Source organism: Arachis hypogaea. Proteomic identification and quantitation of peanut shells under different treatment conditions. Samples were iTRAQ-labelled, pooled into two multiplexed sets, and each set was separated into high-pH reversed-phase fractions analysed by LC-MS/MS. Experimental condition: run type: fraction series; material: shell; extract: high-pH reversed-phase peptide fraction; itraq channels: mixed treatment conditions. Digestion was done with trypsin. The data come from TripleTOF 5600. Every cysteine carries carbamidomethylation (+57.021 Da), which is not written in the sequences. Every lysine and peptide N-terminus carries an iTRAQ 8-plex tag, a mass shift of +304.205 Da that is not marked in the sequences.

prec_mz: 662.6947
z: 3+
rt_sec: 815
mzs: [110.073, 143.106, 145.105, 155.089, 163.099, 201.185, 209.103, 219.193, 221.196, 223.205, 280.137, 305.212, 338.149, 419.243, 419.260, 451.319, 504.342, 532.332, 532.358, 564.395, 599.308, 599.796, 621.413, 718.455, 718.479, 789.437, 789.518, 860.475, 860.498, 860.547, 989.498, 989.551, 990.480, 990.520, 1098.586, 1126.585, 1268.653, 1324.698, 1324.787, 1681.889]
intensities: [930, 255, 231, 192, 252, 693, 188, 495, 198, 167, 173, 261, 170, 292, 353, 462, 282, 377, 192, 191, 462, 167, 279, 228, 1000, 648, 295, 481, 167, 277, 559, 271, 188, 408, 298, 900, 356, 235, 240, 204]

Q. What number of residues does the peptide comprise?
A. A total of 13 residues.

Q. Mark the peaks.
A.
451.319: y1
564.395: y2
621.413: y3
718.479: y4
789.518: y5
860.547: y6
419.260: b1
532.332: b2
789.437: b4
860.475: b5
1126.585: b7
599.308: b8++
1268.653: b9
504.342: a2
1098.586: a7
209.103: int HA
280.137: int HAA
110.073: imm H
305.212: tag ion

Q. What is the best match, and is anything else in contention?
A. {"NLEQAEHAAPGIK": "99%"}